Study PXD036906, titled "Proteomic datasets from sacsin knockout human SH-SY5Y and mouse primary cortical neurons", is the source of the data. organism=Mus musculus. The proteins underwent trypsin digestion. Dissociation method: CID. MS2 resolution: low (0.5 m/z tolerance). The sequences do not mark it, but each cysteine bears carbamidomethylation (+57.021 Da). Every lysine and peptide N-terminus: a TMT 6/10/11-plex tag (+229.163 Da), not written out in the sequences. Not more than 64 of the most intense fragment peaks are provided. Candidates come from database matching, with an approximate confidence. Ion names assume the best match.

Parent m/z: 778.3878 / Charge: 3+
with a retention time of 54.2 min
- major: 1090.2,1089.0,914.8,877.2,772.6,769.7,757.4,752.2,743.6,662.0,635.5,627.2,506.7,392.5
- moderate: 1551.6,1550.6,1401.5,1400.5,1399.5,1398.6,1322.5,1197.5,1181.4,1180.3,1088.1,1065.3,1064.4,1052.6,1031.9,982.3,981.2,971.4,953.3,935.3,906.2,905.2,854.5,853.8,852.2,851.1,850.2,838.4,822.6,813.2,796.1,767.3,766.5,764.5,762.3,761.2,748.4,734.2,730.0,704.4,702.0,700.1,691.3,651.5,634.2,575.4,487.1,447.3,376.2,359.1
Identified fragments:
627.2  y7
392.5  y8++
506.7  y11++
635.5  y14++
1398.6  y15
700.1  y15++
850.2  y18++
914.8  y19++
971.4  y20++
634.2  b3
935.3  b6
1550.6  b13
853.8  b14++
1031.9  b19++
766.5  y8-NH3
772.6  p-H2O+++
1399.5  y15 isotope
Assignment: YLQGMLEAGEGGDRPGSGGPR, near certain
Formula: C95[13C]4H158N29[15N]O33S; Share of listed intensity explained: 33%; Backbone bonds with an ion: 9 of 20; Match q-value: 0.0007; Protein's organism: Mus musculus; Neutral mass: 2332.142 Da; Order taken from the database: G4-L6, A8-E10, G11-D13, P15-G19, P20-R21